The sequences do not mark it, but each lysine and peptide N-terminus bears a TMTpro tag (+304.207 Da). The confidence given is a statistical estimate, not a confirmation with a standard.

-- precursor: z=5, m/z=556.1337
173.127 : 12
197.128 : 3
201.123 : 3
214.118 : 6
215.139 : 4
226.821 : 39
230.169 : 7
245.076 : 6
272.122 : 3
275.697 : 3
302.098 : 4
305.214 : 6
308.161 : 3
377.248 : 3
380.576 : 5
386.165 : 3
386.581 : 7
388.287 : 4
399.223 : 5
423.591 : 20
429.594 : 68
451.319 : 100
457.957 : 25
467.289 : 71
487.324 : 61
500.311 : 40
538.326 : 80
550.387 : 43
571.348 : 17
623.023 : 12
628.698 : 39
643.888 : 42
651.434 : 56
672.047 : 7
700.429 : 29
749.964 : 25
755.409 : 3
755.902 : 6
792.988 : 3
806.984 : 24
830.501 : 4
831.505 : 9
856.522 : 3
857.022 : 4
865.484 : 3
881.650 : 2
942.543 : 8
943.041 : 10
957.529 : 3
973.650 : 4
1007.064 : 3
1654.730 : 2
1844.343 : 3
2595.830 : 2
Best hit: VKHPSEIVNVGDEITVK [firm, 99%]
PTMs: only the fixed ones
Molecular formula: C106[13C]21H213N25[15N]6O36
Calculated monoisotopic mass: 2775.6316 Da
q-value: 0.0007
Measured neutral mass: 2775.632 Da
Residues the ladder does not order: V1-H3, P4-S5, G11-D12
Explained peaks:
451.319  y1 +K
550.387  y2 +V
275.697  y2++
651.434  y3 +T
973.650  b3 +VKH
487.324  b3++
386.581  b5+++ +PS
643.888  b6++ +E
429.594  b6+++
700.429  b7++ +I
467.289  b7+++
749.964  b8++ +V
500.311  b8+++
806.984  b9++ +N
538.326  b9+++
856.522  b10++ +V
571.348  b10+++
942.543  b12++ +GD
628.698  b12+++
1007.064  b13++ +E
173.127  internal TV-CO
197.128  internal IT-H2O
201.123  internal TV
214.118  internal VN
215.139  internal IT
245.076  internal DE
272.122  internal VGD
302.098  internal GDE
386.165  internal NVGD
305.214  intact tag
857.022  b10++ isotope
943.041  b12++ isotope

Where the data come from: Digested with trypsin. Data acquired on Orbitrap Fusion Lumos.